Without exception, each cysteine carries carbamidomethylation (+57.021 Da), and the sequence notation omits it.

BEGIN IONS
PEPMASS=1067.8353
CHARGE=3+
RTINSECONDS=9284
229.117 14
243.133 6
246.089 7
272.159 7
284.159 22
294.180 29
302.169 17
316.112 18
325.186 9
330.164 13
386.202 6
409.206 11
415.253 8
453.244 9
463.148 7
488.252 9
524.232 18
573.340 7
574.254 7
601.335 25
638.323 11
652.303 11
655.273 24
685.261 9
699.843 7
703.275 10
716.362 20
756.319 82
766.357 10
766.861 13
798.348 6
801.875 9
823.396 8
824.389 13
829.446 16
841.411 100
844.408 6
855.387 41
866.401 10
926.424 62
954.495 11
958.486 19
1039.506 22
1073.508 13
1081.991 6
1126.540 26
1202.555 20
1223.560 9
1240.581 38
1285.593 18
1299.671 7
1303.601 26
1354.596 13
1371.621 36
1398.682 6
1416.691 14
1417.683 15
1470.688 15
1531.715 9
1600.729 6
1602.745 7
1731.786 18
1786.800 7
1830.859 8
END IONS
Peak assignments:
- y2 +FK, 294.180
- y3 +D, 409.206
- y4 +D, 524.232
- y5 +M, 655.273
- y6 +T, 756.319
- y7 +V, 855.387
- y8 +A, 926.424
- y9 +L, 1039.506
- y10 +S, 1126.540
- y11 +N, 1240.581
- y12 +M, 1371.621
- y13 +V, 1470.688
- b4, 488.252
- b5 +I, 601.335
- b6 +D, 716.362
- b7 +L, 829.446
- b8 +E, 958.486
- b9 +D, 1073.508
- b10 +E, 1202.555
- b11 +T, 1303.601
- b11²⁺, 652.303
- b12 +I, 1416.691
- b13 +D, 1531.715
- b13²⁺, 766.357
- b14 +A, 1602.745
- b14²⁺, 801.875
- b15 +E, 1731.786
- b15²⁺, 866.401
- b16 +V, 1830.859
- b19²⁺ +MNS, 1081.991
- y11-NH3, 1223.560
- y12-NH3, 1354.596
- b11-H2O, 1285.593
- b12-H2O, 1398.682
- b12-H2O²⁺, 699.843
- a5, 573.340
- DL internal, 229.117
- LE internal, 243.133
- MN internal, 246.089
- SLA internal, 272.159
- DAE internal, 316.112
- TID internal, 330.164
- NSLA internal, 386.202
- TMDD internal, 463.148
- b13²⁺ iso1, 766.861
- b12 iso1, 1417.683
Call: KMDLIDLEDETIDAEVMNSLAVTMDDFK - almost certain
PTMs: none
Protein: Transitional endoplasmic reticulum ATPase (VCP, A0A671VWG5)
Residues: 426-453
Precursor neutral mass: 3200.484 Da

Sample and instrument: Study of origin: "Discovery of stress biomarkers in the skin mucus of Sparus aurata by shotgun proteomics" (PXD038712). The sample was obtained from Sparus aurata. Recorded for this sample: material: skin mucus; treatment: hypoxia. Proteins were subjected to digestion with trypsin. Source instrument: Q Exactive.